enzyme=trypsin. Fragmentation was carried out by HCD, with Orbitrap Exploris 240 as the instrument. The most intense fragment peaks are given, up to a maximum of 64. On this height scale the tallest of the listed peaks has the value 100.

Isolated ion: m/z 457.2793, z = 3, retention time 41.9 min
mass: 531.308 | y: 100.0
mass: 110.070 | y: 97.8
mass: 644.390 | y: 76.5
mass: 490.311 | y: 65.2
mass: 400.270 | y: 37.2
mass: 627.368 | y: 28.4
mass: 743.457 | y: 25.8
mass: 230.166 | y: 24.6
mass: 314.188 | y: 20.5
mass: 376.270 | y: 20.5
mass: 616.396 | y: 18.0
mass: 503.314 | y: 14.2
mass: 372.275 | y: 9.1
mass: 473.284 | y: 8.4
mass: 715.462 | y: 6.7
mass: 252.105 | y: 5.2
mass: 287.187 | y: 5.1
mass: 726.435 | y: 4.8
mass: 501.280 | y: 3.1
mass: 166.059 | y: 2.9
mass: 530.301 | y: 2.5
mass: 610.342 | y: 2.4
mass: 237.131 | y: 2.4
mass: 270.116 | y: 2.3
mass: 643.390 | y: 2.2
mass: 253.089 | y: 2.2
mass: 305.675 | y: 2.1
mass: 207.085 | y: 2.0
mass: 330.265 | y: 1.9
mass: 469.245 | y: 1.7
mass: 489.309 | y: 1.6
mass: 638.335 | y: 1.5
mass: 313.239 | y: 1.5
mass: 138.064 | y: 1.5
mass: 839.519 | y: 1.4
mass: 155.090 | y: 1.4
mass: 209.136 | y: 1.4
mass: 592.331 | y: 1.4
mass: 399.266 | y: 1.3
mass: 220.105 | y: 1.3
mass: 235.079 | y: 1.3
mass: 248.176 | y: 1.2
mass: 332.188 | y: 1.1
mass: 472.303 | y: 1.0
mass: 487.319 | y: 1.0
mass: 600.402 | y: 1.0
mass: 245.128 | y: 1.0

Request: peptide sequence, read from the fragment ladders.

The neutral mass calculated from the precursor m/z 457.2793 and charge 3+ is 1368.816 Da.

Start at 19.018 (water plus a proton) and follow the y series from the C-terminus:
y1 376.270: +357.252 = K(+229.16)
y2 490.311: +114.041 = N
y3 627.368: +137.057 = H
y4 726.435: +99.067 = V
y5 839.519: +113.084 = L/I
MH+ minus the last y ion: 530.30 = an open gap

Starting from a proton (1.007), the b series reads from the N-terminus:
b1 287.187: +286.180 = G with the terminal +229.16
b2 400.270: +113.083 = L/I
b3 531.308: +131.038 = M
b4 644.390: +113.082 = L/I
b5 743.457: +99.067 = V
Last b ion to MH+ minus water: 608.36 = an open gap

The spectrum is assigned to [TMT6plex]-GLMLVHNK[TMT6plex], calculated mass 1368.832 Da. The mass differences alone cannot distinguish L from I.

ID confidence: very strong, 99%
Fragment assignments: H immonium 110.07, internal VH-CO 209.14, intact tag 230.17, internal VH 237.13, internal LM 245.13, internal HN 252.11, b1 287.19, y3-NH3++ 305.68, y3++ 314.19, a2 372.28, y1 376.27, b2 400.27, y2-H2O 472.30, y2-NH3 473.28, y2 490.31, a3 503.31, b3 531.31, y3-NH3 610.34, a4 616.40, y3 627.37, b4 644.39, a5 715.46, y4 726.44, b5 743.46, y5 839.52